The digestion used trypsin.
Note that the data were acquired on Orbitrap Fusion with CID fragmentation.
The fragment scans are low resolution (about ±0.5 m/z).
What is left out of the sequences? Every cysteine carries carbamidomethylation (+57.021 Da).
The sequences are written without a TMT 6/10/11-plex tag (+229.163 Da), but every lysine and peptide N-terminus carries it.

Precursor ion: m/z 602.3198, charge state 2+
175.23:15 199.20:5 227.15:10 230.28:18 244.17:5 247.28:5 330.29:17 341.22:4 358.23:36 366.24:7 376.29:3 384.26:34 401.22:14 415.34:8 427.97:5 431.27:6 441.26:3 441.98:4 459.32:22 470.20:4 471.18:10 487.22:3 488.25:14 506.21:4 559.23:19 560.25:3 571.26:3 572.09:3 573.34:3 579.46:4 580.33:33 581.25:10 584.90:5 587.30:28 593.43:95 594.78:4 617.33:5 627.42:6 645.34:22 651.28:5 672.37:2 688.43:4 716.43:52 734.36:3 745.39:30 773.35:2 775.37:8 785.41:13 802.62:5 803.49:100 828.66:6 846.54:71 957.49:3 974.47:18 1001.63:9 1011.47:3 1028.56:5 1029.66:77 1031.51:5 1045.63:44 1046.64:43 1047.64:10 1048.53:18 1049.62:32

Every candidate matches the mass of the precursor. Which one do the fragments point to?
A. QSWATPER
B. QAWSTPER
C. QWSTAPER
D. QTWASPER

Candidate D, QTWASPER. Matches among the b and y ions: 7 for A, 7 for B, 8 for C and 13 for D.

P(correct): 0.99
Peak identities:
ion	m/z
y1	175.23
y3	401.22
y4	488.25
y5	559.23
y6	745.39
y7	846.54
b1	358.23
b2	459.32
b3	645.34
b4	716.43
b5	803.49
b7	1029.66
y3-NH3	384.26
y4-H2O	470.20
y4-NH3	471.18
b2-H2O	441.26
b3-H2O	627.42
b5-H2O	785.41
b7-H2O	1011.47
a1	330.29
a2	431.27
a3	617.33
a4	688.43
parent-H2O²⁺	593.43
y5 13C	560.25